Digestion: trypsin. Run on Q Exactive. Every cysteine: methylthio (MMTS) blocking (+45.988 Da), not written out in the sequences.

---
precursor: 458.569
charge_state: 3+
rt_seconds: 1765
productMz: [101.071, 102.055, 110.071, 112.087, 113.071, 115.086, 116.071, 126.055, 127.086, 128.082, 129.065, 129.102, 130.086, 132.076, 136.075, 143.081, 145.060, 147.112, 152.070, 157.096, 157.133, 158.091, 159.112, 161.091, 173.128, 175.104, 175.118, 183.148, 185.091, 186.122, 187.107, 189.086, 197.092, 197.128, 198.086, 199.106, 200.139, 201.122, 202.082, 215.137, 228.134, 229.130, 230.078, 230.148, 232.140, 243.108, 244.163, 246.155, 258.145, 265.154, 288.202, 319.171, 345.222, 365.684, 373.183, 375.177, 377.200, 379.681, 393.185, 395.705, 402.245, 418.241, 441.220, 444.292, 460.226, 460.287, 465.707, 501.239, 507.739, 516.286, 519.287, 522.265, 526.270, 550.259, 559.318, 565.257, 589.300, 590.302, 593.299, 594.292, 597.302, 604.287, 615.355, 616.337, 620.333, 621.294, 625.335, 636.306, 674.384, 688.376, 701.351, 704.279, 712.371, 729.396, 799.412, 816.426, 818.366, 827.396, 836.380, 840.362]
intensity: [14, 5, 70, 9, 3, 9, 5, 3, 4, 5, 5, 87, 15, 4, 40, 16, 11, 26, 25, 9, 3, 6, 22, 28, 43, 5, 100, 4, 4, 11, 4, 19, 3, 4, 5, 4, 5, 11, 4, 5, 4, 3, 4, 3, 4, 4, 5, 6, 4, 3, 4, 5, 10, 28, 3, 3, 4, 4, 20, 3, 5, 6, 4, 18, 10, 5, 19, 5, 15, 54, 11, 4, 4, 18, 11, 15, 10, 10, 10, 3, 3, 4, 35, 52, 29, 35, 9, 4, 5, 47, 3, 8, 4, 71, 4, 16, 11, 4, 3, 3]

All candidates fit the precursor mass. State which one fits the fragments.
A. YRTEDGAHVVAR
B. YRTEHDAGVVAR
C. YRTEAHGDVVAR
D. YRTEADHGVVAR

The peptide is YRTEAHGDVVAR (C).

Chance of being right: 99%
Annotated peaks: {"102.055": "E immonium", "110.071": "H immonium", "112.087": "R-17 immonium", "136.075": "Y immonium", "158.091": "y_1-17", "175.118": "y_1", "229.130": "y_2-17", "246.155": "y_2", "345.222": "y_3", "377.200": "y_7^2", "379.681": "b_6^2", "444.292": "y_4", "465.707": "b_8^2", "522.265": "a_4", "550.259": "b_4", "559.318": "y_5", "593.299": "a_5", "597.302": "y_11-17^2", "616.337": "y_6", "621.294": "b_5"}